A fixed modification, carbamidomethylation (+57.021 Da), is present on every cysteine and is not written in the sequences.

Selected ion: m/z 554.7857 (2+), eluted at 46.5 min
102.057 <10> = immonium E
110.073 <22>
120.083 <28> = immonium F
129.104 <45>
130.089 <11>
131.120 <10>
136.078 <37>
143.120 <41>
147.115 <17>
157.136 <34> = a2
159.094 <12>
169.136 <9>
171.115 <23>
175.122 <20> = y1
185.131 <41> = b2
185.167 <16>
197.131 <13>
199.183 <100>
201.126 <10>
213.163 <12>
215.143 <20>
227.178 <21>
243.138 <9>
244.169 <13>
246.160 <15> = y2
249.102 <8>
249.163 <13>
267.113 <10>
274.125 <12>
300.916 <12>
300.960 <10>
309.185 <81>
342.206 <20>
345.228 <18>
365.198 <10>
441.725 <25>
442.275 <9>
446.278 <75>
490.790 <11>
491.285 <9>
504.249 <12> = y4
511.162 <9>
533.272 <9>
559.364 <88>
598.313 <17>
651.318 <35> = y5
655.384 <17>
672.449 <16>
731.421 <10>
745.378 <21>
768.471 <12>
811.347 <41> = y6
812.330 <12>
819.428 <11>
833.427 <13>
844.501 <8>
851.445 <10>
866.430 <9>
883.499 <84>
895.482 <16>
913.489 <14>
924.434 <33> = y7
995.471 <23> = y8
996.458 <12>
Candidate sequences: {"IALCFEEAR": 0.70, "IAICFEEAR": 0.30}
Measured neutral mass: 1107.557 Da
Probably co-isolated: LIDIVNPTPK, 2+, precursor 555.34. Ions: y1 147.115, b2 227.178, y2 244.169, b3 342.206, y4 442.275, y6 655.384, y7 768.471, y8 883.499

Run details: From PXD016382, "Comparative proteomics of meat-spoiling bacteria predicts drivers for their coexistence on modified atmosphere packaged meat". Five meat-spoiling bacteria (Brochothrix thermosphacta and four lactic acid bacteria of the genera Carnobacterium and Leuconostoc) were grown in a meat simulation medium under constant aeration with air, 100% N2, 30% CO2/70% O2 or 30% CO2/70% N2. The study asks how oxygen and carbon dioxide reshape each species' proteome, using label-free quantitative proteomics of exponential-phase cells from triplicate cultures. Conditions of this sample: material: bacterial cells; medium: meat simulation medium; time: exponential growth phase. The proteins were cleaved with trypsin. Instrument and fragmentation method: Q Exactive HF-X, HCD.